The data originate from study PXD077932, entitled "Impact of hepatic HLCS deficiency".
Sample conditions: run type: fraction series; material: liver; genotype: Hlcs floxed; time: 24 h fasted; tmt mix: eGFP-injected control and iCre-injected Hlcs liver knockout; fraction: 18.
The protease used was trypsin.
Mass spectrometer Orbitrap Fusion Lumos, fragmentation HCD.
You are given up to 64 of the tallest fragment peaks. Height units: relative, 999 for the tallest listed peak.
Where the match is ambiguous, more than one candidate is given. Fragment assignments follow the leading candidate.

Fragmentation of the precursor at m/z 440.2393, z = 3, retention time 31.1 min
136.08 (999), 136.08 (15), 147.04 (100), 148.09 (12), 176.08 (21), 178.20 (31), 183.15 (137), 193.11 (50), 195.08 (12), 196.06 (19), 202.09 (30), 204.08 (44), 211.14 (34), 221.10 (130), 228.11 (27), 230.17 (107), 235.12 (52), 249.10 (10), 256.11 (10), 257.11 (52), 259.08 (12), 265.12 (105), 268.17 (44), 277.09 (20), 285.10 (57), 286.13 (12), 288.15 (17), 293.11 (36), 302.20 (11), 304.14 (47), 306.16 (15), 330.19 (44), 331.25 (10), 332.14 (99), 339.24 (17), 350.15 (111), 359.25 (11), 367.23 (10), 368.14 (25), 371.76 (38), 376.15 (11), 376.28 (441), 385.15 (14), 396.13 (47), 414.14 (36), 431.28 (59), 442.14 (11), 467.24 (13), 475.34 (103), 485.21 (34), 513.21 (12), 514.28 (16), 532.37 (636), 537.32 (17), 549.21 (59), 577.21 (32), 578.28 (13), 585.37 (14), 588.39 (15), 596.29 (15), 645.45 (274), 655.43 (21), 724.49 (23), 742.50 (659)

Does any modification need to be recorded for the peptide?
Yes, it is modified: oxidation on M3 and a TMT 6/10/11-plex tag on K9.

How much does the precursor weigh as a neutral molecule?
First m/z − 1.00728, then × 3: 1317.696 Da.

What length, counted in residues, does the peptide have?
It has 9 residues.

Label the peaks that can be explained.
  136.08 imm(Y)
  183.15 int(PL-CO)
  211.14 int(PL)
  230.17 cleaved tag
  235.12 int(HP)
  257.11 int(M(+15.99)H-CO)
  259.08 int(EM(+15.99)-H2O)
  265.12 a_2
  268.17 int(PLG)
  277.09 int(EM(+15.99))
  285.10 int(M(+15.99)H)
  293.11 b_2
  359.25 y_1-NH3
  367.23 int(PLGV)
  371.76 y_5++
  376.15 b_3-CH4SO
  376.28 y_1
  396.13 int(EM(+15.99)H-H2O)
  414.14 int(EM(+15.99)H)
  475.34 y_2
  513.21 b_4-CH4SO
  532.37 y_3
  549.21 a_4
  577.21 b_4
  645.45 y_4
  742.50 y_5

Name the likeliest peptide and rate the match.
  YEM(+15.99)HPLGVK(+229.16), probability 0.90
  YEMH(+15.99)PLGVK(+229.16), probability 0.05
Too few site-determining ions to place the modification firmly.

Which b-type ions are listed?
b2 and b4.